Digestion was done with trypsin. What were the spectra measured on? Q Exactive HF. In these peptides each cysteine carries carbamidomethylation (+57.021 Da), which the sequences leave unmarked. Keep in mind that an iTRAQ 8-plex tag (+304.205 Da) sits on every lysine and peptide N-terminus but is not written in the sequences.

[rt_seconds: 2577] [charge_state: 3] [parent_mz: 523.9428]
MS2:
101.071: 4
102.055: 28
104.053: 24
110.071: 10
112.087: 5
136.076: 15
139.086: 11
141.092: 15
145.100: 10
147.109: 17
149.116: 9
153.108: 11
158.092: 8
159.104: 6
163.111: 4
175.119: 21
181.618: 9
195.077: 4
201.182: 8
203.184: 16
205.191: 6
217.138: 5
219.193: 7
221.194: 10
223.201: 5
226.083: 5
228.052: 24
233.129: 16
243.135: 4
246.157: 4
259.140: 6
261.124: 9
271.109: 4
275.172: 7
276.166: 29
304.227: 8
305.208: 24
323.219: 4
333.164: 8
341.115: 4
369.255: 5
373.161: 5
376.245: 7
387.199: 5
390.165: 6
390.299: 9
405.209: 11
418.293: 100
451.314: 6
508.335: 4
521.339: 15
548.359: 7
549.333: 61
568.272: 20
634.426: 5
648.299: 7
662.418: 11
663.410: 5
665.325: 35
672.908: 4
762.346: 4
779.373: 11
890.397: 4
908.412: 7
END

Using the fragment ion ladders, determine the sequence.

Precursor (3+) at m/z 523.9428: neutral mass 1568.807 Da.

y-ion series, C-terminus onward, starting at 19.018 (water plus a proton):
y1 175.119: +156.101 = R
y2 276.166: +101.047 = T
y3 405.209: +129.043 = E
y4 568.272: +163.063 = Y
y5 665.325: +97.053 = P
y6 779.373: +114.048 = N
y7 908.412: +129.039 = E
MH+ minus the last y ion: 661.40 = a gap (residues unknown)

The b series goes from the N-terminus, and its starting value is a proton (1.007):
b1 418.293: +417.286 = L/I with the terminal +304.21
b2 549.333: +131.040 = M
b3 662.418: +113.085 = L/I

Matched peptide: LMIENPYETR. Calculated mass: 1568.818 Da. The masses do not tell L from I, so that choice is not read from the ladders.

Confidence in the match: 99%
Fragment assignments: b1 = 418.293 | b2 = 549.333 | y5 = 665.325 | y2 = 276.166 | immonium E = 102.055 | immonium M = 104.053 | y1 = 175.119 | y4 = 568.272 | internal PY-CO = 233.129 | immonium Y = 136.076 | a2 = 521.339 | b3 = 662.418 | y6 = 779.373 | y3 = 405.209 | a1 = 390.299 | internal PY = 261.124 | y1-NH3 = 158.092 | y5++ = 333.164 | y5-NH3 = 648.299 | y7 = 908.412 | internal PYE = 390.165 | y2-NH3 = 259.140 | y3-H2O = 387.199 | a3 = 634.426 | immonium R-NH3 = 112.087 | internal IE = 243.135 | y7-H2O = 890.397 | y6-NH3 = 762.346